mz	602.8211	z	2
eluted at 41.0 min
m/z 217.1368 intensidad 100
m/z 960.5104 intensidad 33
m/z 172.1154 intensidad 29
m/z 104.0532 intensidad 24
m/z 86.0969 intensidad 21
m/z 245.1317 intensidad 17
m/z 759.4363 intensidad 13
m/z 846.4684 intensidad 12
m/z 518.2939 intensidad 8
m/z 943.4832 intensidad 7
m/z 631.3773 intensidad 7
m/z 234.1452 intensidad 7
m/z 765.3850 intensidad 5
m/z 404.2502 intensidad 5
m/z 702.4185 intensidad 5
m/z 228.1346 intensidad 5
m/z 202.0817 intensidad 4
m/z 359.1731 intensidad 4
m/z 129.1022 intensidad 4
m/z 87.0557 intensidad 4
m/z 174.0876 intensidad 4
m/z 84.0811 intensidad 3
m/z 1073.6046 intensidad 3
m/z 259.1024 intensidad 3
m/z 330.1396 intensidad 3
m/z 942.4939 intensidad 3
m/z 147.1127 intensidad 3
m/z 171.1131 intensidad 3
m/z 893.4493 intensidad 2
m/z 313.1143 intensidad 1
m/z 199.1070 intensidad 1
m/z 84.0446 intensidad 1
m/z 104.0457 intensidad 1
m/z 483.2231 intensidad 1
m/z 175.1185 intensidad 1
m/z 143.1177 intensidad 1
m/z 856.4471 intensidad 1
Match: MINSGALNGLSK (confidence 0.99)
PTMs: none
Formula: C50H89N15O17S
Calculated monoisotopic mass: 1203.6282 Da
Intensity explained: 87%
Bond coverage: 10 of 11
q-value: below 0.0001
Protein match: Leucine--tRNA ligase (leuS, A0A4Y4B777)
Protein positions: 428-439
Observed mass: 1203.628 Da
Order not fixed by the main ion series: G9-L10
Interpreted peaks:
84.08,Imm-K-NH3
86.10,Imm-L/I
87.06,Imm-N
104.05,Imm-M
129.10,y1-H2O
143.12,int. GL-CO
147.11,y1
171.11,int. GL
174.09,int. NS-CO
202.08,int. NS
217.14,a2
228.13,int. IN
234.15,y2
245.13,b2
259.10,int. NSG
330.14,int. NSGA
359.17,b3
404.25,y4
518.29,y5
631.38,y6
702.42,y7
759.44,y8
846.47,y9
942.49,y10-H2O
943.48,y10-NH3
960.51,y10
1073.60,y11

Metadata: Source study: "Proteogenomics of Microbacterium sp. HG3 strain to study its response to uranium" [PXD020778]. Biological source: Microbacterium sp. Sample conditions: strain: HG3. Cleavage enzyme: trypsin. Spectrometer: Q Exactive HF.